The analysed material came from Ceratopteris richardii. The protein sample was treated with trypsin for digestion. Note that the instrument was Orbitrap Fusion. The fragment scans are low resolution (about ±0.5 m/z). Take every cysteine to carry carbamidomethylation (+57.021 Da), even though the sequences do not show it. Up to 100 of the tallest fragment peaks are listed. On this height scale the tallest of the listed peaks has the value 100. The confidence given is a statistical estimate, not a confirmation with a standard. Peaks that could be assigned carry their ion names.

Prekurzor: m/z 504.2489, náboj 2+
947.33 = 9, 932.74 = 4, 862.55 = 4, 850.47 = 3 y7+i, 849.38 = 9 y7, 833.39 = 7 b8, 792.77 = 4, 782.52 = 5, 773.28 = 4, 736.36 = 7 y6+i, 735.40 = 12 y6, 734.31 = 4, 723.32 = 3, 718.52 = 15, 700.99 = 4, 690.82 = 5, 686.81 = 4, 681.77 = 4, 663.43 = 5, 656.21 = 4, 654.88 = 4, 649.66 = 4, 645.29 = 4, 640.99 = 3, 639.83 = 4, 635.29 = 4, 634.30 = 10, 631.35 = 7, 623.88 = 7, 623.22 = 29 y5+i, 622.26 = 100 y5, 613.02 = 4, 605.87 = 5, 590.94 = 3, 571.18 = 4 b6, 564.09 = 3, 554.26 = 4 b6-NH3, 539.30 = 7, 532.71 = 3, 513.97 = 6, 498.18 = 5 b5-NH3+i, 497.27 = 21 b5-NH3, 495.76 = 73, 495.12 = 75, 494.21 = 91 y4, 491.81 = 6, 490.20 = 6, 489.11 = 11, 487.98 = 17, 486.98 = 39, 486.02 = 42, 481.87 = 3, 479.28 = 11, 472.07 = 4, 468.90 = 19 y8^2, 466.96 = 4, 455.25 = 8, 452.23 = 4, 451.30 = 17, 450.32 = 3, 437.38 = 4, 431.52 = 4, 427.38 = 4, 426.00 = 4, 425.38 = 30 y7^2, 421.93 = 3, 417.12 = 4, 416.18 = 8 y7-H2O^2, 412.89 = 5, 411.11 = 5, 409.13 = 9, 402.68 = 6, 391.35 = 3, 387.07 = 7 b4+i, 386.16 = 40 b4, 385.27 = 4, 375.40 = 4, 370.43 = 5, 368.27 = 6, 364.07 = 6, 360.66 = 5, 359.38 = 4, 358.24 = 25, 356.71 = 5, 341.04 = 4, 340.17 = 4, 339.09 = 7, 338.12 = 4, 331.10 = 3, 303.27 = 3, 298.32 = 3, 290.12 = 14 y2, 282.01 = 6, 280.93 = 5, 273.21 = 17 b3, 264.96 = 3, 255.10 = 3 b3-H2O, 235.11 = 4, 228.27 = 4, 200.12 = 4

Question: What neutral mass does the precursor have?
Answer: Subtract 1.00728 from the m/z and multiply the result by 2: 1006.483 Da.

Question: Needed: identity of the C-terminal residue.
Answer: The residue is arginine (R).

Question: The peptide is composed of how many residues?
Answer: Length: 9 residues.

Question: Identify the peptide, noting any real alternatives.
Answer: ASNLQGFDR (very high)

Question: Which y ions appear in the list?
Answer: y2, y4, y5, y6, y7 and y8.

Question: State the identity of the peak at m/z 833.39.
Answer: The ion b8 gives the peak at m/z 833.39; it corresponds to the first 8 residues (ASNLQGFD), charge 1+.